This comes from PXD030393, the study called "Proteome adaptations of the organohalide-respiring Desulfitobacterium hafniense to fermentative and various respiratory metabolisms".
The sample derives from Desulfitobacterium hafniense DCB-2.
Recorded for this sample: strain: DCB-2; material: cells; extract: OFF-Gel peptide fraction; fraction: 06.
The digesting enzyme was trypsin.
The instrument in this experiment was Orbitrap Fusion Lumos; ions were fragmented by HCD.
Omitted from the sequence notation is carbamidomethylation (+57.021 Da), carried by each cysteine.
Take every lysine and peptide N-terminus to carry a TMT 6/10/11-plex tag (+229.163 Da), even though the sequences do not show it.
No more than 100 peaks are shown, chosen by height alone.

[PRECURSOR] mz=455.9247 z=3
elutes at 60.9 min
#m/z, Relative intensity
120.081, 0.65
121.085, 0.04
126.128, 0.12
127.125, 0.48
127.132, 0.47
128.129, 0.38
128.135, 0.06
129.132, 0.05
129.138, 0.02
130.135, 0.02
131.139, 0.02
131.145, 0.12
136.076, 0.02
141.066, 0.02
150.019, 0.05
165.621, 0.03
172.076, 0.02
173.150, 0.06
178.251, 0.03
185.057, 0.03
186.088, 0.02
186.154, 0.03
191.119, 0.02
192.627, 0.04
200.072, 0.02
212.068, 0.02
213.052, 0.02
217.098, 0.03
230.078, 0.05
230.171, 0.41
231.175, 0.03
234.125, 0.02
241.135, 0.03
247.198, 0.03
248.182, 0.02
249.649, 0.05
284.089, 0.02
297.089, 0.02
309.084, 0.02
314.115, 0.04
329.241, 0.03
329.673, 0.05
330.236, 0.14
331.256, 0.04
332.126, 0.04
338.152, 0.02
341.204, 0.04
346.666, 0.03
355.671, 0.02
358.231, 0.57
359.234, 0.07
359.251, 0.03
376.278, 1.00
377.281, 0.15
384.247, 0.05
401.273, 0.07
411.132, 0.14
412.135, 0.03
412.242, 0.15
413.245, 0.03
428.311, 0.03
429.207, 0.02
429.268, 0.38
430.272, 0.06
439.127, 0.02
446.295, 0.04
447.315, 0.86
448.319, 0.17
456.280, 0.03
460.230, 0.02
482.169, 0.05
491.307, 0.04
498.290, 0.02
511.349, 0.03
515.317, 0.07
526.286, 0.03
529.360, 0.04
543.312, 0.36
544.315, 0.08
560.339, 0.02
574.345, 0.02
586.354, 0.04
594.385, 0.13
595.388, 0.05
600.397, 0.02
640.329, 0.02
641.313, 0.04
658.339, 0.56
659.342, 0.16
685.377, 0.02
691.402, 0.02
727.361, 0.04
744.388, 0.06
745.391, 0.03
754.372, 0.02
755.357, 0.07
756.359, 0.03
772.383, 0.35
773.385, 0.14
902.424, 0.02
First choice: QANDNFAK (0.99)
Mods: only the fixed ones
Formula: C54[13C]8H98N14[15N]2O18
Precursor mass error: +5.0 ppm
Cleavages seen: 7 of 7
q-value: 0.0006
Protein match: Probable membrane transporter protein (Dhaf_3156, B8G1C6)
Position in protein: 143-150
Species: Desulfitobacterium hafniense
Order not shown by the fragments: none
Annotation: 376.278 is y1, 447.315 is y2, 594.385 is y3, 358.231 is b1, 429.268 is b2, 543.312 is b3, 658.339 is b4, 772.383 is b5, 359.251 is y1-17, 691.402 is y4-17, 412.242 is b2-17, 526.286 is b3-17, 640.329 is b4-18, 641.313 is b4-17, 754.372 is b5-18, 755.357 is b5-17, 902.424 is b6-17, 330.236 is a1, 401.273 is a2, 515.317 is a3, 744.388 is a5, 186.088 is AN internal, 230.078 is ND internal, 120.081 is immonium F, 230.171 is whole tag, 126.128 is tag reporter, 127.125 is tag reporter, 127.132 is tag reporter, 128.129 is tag reporter, 128.135 is tag reporter, 129.132 is tag reporter, 129.138 is tag reporter, 130.135 is tag reporter, 131.139 is tag reporter, 131.145 is tag reporter, 121.085 is immonium F 13C, 231.175 is whole tag 13C, 359.234 is b1 13C, 377.281 is y1 13C, 413.245 is b2-17 13C, 430.272 is b2 13C, 448.319 is y2 13C, 544.315 is b3 13C, 595.388 is y3 13C, 659.342 is b4 13C, 745.391 is a5 13C, 756.359 is b5-17 13C, 773.385 is b5 13C